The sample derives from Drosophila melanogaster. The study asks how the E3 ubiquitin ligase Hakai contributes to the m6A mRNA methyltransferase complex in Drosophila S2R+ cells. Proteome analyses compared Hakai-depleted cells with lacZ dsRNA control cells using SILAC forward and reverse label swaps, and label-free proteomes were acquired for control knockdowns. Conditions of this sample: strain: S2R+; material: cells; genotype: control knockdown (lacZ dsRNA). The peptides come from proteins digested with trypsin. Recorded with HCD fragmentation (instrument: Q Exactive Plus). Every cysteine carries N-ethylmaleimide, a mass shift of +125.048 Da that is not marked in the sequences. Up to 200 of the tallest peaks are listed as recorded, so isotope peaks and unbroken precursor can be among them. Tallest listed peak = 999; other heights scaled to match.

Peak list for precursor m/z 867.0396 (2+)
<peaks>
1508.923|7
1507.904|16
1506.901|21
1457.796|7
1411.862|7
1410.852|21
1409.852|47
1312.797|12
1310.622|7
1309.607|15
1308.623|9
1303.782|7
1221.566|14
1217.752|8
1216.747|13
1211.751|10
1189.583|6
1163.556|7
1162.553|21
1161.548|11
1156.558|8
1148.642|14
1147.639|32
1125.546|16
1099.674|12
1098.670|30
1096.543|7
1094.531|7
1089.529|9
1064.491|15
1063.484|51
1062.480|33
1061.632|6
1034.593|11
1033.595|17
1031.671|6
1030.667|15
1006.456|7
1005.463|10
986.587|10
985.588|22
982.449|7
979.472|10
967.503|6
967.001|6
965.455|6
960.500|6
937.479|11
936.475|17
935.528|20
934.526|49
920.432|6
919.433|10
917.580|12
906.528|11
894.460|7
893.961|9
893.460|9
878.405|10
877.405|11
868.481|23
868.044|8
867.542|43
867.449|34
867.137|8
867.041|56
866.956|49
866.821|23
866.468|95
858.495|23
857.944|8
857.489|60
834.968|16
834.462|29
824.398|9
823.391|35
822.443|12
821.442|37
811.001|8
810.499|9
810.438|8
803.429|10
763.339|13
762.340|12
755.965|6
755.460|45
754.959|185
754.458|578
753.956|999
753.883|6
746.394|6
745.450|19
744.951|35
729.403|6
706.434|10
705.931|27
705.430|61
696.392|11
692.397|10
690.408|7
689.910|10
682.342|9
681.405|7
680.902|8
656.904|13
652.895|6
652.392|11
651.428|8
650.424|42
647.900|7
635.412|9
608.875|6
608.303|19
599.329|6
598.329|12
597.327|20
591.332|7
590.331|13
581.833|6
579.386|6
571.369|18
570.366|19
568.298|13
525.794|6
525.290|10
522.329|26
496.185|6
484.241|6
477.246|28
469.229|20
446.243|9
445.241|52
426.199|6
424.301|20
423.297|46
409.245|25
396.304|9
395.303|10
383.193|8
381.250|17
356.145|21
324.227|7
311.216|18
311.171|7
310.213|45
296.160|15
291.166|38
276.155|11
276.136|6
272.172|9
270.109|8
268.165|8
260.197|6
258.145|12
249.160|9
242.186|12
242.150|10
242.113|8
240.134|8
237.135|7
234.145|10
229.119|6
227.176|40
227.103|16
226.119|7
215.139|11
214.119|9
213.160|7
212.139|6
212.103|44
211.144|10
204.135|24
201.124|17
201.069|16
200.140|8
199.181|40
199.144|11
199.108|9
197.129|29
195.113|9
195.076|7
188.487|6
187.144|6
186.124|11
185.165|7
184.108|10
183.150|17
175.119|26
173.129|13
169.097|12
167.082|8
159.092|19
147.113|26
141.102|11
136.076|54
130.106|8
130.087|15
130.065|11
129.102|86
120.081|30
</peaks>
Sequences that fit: {"LLPPTILKPAVLWSGK": 0.99}
Modifications: none
Precursor error: -0.3 ppm
Matched intensity: 61%
Backbone bonds with an ion: 13 of 15
Protein match: DNA-directed RNA polymerase I subunit RPA1 (RpI1, P91875)
Measured neutral mass: 1732.065 Da
Assignments:
753.96 → y(14)^2
754.46 → y(14)^2 iso1
754.96 → y(14)^2 iso2
129.10 → y(1)-H2O
705.43 → y(13)^2
857.49 → y(8)
867.04 → precursor^2
1409.85 → y(13)
755.46 → y(14)^2 iso3
867.54 → precursor^2 iso1
650.42 → internal-PPTILK
227.18 → b(2)
199.18 → a(2)
291.17 → y(3)
744.95 → y(14)-H2O^2
1098.67 → y(10)
197.13 → internal-TI-H2O
477.25 → y(4)
705.93 → y(13)^2 iso1
147.11 → y(1)
522.33 → b(5)
409.25 → internal-LPPT
204.14 → y(2)
858.50 → y(8) iso1
985.59 → y(9)
1506.90 → y(14)
1410.85 → y(13) iso1
159.09 → W immonium
745.45 → y(14)-H2O^2 iso1
183.15 → internal-LP-CO
381.25 → internal-PAVL
1507.90 → y(14) iso1
296.16 → internal-PPT
130.09 → y(1)-NH3
656.90 → y(12)^2
590.33 → y(5)
169.10 → internal-PA
1099.67 → y(10) iso1
1312.80 → y(12)
242.19 → internal-LK
141.10 → internal-PA-CO
186.12 → y(2)-H2O
215.14 → internal-TI
706.43 → y(13)^2 iso2
1211.75 → y(11)
986.59 → y(9) iso1
211.14 → internal-LP
199.11 → internal-PT
635.41 → b(6)
810.50 → y(15)^2
195.11 → internal-PP
868.04 → precursor^2 iso2
130.11 → y(1)-H2O iso1
268.17 → internal-PAV
811.00 → y(15)^2 iso1
651.43 → internal-PPTILK iso1
185.17 → internal-VL-CO
1411.86 → y(13) iso2
213.16 → internal-VL
647.90 → y(12)-H2O^2
591.33 → y(5) iso1
324.23 → b(3)
187.14 → internal-TI-CO